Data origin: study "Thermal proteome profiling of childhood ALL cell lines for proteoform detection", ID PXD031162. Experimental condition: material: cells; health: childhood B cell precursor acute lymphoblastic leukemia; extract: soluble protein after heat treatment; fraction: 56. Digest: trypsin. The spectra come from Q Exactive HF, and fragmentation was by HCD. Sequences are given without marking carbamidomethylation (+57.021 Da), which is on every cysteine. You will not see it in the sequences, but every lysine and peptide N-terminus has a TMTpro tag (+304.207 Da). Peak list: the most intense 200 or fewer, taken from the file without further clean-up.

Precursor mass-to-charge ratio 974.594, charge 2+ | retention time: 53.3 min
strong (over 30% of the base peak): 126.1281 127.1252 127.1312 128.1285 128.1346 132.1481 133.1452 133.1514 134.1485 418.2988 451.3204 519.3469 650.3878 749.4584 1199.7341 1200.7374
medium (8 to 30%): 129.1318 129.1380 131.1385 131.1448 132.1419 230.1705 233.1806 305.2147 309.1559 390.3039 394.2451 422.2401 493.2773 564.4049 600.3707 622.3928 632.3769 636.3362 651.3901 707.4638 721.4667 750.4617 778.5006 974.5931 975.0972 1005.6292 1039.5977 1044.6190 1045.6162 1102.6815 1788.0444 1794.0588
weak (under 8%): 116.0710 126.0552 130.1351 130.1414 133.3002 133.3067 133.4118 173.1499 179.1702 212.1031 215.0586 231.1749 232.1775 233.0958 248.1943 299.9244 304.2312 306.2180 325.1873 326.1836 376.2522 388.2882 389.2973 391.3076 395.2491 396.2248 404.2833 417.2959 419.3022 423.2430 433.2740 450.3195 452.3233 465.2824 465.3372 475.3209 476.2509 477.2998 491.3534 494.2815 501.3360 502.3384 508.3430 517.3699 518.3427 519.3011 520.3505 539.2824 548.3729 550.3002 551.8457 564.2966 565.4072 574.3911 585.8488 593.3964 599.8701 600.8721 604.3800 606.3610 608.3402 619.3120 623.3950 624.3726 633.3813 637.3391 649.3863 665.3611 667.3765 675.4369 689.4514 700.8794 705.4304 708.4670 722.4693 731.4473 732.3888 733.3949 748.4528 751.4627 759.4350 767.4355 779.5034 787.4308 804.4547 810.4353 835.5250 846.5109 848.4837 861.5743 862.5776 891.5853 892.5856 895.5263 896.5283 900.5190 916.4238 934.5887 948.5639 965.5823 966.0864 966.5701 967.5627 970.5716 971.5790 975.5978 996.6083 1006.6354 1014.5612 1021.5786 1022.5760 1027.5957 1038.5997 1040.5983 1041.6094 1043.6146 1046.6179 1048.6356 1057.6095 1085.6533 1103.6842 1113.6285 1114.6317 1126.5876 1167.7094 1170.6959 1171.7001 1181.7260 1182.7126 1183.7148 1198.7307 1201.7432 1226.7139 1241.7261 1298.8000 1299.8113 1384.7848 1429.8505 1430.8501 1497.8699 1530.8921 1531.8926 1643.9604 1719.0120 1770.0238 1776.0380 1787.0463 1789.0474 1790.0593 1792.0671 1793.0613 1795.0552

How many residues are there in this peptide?
The peptide has 12 residues.

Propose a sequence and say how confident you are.
LTMVPPNIAE(me)LK, probability 0.90

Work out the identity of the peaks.
b4 749.4584
b3 650.3878
y8 1199.7341
reporter ion 127.1252
reporter ion 126.1281
reporter ion 127.1312
reporter ion 134.1485
reporter ion 133.1514
reporter ion 133.1452
reporter ion 128.1285
reporter ion 132.1481
y1 451.3204
y8 iso1 1200.7374
b1 418.2988
b2 519.3469
reporter ion 128.1346
reporter ion 132.1419
reporter ion 129.1318
y2 564.4049
p^2+ 974.5931
a4 721.4667
y3 707.4638
b4 iso1 750.4617
y4 778.5006
y8^2+ 600.3707
tag ion 305.2147
b3 iso1 651.3901
reporter ion 129.1380
reporter ion 131.1385
b3-H2O 632.3769
p^2+ iso1 975.0972
y7 1102.6815
reporter ion 131.1448
a1 390.3039
a3 622.3928
internal-PPNIAE(me) 636.3362
internal-PPNI 422.2401
internal-PPNIA 493.2773
y6 1005.6292
internal-PPN 309.1559
b7-H2O 1039.5977
y8^2+ iso1 600.8721
reporter ion 130.1351
y5 891.5853
b2-H2O 501.3360
reporter ion 130.1414
y7 iso1 1103.6842
b2 iso1 520.3505
a4 iso1 722.4693
y8-NH3 1182.7126
y9 1298.8000
y4 iso1 779.5034
y1 iso1 452.3233
y3 iso1 708.4670
y8 iso2 1201.7432
b7-H2O iso1 1040.5983
internal-PPNIAE(me) iso1 637.3391
b1 iso1 419.3022
y8-H2O 1181.7260
y6 iso1 1006.6354
y11 1530.8921
b3-H2O iso1 633.3813
p^2+ iso2 975.5978
y2 iso1 565.4072
a2 491.3534
b7 1057.6095
b4-H2O 731.4473
b5 846.5109
internal-PN 212.1031
b4 iso2 751.4627
a3 iso1 623.3950
y9 iso1 1299.8113
b8 1170.6959
internal-PPNI iso1 423.2430
y11 iso1 1531.8926
internal-PNI 325.1873
p-NH3^2+ 966.0864
y5 iso1 892.5856
y10 1429.8505
internal-PPNIA iso1 494.2815
internal-PNIA 396.2248
internal-PNIAE(me) 539.2824
b10 1384.7848
b9 1241.7261
b11 1497.8699
b7-H2O iso2 1041.6094
y7^2+ 551.8457
b8 iso1 1171.7001
a1 iso1 391.3076
y3-H2O 689.4514
p-H2O^2+ 965.5823
y8-NH3 iso1 1183.7148
tag ion iso1 306.2180
y7-NH3 1085.6533
y10 iso1 1430.8501
internal-TM 233.0958
b2-H2O iso1 502.3384

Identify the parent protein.
Ras suppressor protein 1 (RSU1, Q15404), residues 52 to 63.

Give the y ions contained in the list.
y1, y2, y3, y4, y5, y6, y7, y8, y9, y10 and y11.

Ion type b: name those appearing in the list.
b1, b2, b3, b4, b5, b7, b8, b9, b10 and b11.

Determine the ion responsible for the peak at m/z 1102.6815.
The peak at m/z 1102.6815 is assigned to y7, which represents the last 7 residues (PNIAELK), charge 1+.